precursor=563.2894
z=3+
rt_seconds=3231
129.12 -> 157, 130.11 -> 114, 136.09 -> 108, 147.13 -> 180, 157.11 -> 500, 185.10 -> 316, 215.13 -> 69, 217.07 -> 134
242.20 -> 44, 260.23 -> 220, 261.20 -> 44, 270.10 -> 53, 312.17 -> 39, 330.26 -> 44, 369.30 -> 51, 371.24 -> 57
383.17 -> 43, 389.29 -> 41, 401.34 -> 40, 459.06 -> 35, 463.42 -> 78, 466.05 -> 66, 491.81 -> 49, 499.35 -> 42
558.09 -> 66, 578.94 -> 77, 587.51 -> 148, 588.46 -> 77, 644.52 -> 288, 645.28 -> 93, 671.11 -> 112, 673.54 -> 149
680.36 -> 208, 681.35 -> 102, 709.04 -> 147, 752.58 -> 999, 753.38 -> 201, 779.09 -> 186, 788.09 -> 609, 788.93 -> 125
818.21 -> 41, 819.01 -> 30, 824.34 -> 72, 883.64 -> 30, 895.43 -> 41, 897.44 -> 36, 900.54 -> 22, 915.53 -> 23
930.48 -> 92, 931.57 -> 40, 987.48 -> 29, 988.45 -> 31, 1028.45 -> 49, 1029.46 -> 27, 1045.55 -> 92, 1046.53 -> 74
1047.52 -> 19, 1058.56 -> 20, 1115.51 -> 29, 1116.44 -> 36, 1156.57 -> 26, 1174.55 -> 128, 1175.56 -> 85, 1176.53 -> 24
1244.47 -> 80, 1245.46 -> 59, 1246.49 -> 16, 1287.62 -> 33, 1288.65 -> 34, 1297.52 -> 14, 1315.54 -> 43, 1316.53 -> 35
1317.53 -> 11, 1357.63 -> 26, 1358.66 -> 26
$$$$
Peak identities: {"147.13": "y1 +K", "260.23": "y2 +L", "389.29": "y3 +E", "680.36": "y5 +YQ", "930.48": "y7 +HI", "1045.55": "y8 +D", "1174.55": "y9 +E", "1287.62": "y10 +I", "644.52": "y10²⁺", "709.04": "y11²⁺ +E", "752.58": "y12²⁺ +S", "788.09": "y13²⁺ +A", "185.10": "b2 +LA", "401.34": "b4 +SE", "895.43": "b8", "129.12": "y1-H2O", "242.20": "y2-H2O", "499.35": "y4-H2O", "1028.45": "y8-NH3", "1156.57": "y9-H2O", "779.09": "y13-H2O²⁺", "383.17": "b4-H2O", "157.11": "a2", "136.09": "immonium Y", "681.35": "y5 iso1", "931.57": "y7 iso1", "1029.46": "y8-NH3 iso1", "1046.53": "y8 iso1", "1175.56": "y9 iso1", "1288.65": "y10 iso1"}
Interpretation: LASEIEDHIYQELK (near certain, 99%)
Elemental formula: C75H118N18O26; Precursor mass error: -0.1 ppm; Matched intensity: 65%; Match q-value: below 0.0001; Protein: Transcription elongation factor A protein 3 (Tcea3, P23881); Location: 214-227; Precursor neutral mass: 1686.846 Da

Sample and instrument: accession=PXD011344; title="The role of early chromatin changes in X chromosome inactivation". Taxon: Mus musculus. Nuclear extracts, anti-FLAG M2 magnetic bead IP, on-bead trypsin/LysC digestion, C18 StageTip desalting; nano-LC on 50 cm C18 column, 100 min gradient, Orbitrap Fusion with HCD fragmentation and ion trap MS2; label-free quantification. The sample: strain: TX1072 female embryonic stem cell line or derived clone; material: embryonic stem cell nuclear extract; extract: anti-FLAG immunoprecipitation, on-bead digest. The protease used was trypsin. Instrument used: Orbitrap Fusion. Fragmentation used: HCD. The fragment scans are low resolution (about ±0.5 m/z).